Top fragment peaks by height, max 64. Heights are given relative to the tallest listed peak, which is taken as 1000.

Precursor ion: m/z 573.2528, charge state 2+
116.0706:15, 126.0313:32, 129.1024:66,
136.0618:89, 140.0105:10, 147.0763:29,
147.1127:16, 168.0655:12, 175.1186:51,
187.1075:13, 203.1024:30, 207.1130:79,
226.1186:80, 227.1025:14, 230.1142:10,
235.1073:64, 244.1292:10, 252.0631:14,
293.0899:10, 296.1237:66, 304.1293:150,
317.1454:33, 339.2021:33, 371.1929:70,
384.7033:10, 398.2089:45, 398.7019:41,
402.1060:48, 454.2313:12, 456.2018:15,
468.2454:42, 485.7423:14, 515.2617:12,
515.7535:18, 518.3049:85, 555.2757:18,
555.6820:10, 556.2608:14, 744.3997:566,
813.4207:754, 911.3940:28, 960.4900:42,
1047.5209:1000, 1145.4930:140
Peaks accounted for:
175.1186 → y1 +R
518.3049 → y4 +QSK
744.3997 → y6 +PE
911.3940 → y7 +S[Phospho]
456.2018 → y7++
235.1073 → b2 +SF
402.1060 → b3 +S[Phospho]
813.4207 → y7-H3PO4
960.4900 → y8-H3PO4
304.1293 → b3-H3PO4
207.1130 → a2
1145.4930 → prec
227.1025 → internal PE
Sequence: SFS[Phospho]PEQSKR (very strong)
Theoretical neutral mass: 1144.4914 Da
Precursor mass error: -0.3 ppm
Matched intensity: 52%
Bonds covered: 4 of 8
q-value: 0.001
Source protein: CWF21 domain-containing protein (A0A913WSW5)
Residues: 427-435
Neutral mass: 1144.491 Da
Order not shown by the fragments: S1-F2, P4-E5, Q6-K8

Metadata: organism=Exaiptasia diaphana. Urea lysis, FASP trypsin/Lys-C digestion, high pH reversed-phase fractionation, TiO2 phosphopeptide enrichment, nanoLC on C18 with Q Exactive HF (DDA) or Orbitrap Fusion Lumos (DIA). Sample details: material: whole anemones; extract: TiO2 phosphopeptide enrichment after high pH fractionation. The proteins underwent trypsin digestion. The peak lists were processed by MaxQuant, which moves fragments of known charge to their 1+ m/z.